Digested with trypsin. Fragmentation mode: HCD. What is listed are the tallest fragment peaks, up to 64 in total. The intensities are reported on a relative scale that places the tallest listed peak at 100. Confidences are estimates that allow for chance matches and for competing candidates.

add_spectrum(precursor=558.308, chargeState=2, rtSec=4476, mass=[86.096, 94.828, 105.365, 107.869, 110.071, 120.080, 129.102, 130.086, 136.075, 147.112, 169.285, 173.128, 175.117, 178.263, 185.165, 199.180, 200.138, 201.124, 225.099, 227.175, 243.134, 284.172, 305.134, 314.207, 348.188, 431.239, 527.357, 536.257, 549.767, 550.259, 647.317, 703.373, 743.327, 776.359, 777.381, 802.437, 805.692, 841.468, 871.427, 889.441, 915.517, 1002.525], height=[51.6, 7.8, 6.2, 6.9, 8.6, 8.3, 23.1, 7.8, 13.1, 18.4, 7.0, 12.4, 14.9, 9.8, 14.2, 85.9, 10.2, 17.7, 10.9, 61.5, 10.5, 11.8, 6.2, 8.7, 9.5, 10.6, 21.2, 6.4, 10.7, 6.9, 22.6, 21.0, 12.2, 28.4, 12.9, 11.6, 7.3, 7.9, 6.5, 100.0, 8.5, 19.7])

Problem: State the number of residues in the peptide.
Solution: It contains 9 residues.

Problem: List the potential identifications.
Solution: ILLETDFHK
Estimated confidence: firm

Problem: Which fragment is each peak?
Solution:
mz,ion
889.441,y7
199.180,a2
227.175,b2
86.096,immonium L/I
776.359,y6
129.102,y1-H2O
647.317,y5
1002.525,y8
147.112,y1
284.172,y2
431.239,y3
243.134,int(LE)
110.071,immonium H
120.080,immonium F
130.086,y1-NH3
871.427,y7-H2O

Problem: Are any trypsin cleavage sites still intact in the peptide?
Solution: No site was missed.